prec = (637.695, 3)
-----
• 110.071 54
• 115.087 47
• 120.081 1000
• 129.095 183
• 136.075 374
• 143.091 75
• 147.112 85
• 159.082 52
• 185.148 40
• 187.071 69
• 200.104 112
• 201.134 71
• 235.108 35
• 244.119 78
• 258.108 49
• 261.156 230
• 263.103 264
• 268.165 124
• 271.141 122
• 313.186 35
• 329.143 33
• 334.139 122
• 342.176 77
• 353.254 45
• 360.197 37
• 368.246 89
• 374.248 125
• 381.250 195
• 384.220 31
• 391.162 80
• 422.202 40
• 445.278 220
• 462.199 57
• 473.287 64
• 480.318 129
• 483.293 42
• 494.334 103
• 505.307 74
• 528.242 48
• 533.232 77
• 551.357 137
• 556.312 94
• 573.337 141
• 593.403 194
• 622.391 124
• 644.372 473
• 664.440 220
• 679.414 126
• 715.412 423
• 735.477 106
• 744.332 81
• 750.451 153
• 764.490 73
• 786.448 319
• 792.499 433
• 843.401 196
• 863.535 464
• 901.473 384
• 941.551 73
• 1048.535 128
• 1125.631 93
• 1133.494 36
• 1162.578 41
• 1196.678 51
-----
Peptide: LPAVLVAAGAFDAAAQALNK, high
Molecular formula: C87H143N23O25
Share of listed intensity explained: 72%
Bonds covered: 15 of 19
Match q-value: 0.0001
Observed mass: 1910.063 Da
Fragment annotation: immonium F 120.081 | y1 147.112 | internal DA 187.071 | internal AQ 200.104 | internal FD-CO 235.108 | internal DAA 258.108 | y2 261.156 | internal FD 263.103 | internal PAV 268.165 | internal AAQ 271.141 | internal QAL 313.186 | internal AFD 334.139 | internal AAAQ 342.176 | a4 353.254 | b4 381.250 | internal GAFD 391.162 | y4 445.278 | internal PAVLV 480.318 | b5 494.334 | internal PAVLVA 551.357 | y5-NH3 556.312 | y5 573.337 | b6 593.403 | y6 644.372 | b7 664.440 | y7 715.412 | b8 735.477 | y8 786.448 | b9 792.499 | b10 863.535 | y9 901.473 | y10 1048.535 | b12 1125.631 | b13 1196.678

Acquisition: Protease used: trypsin.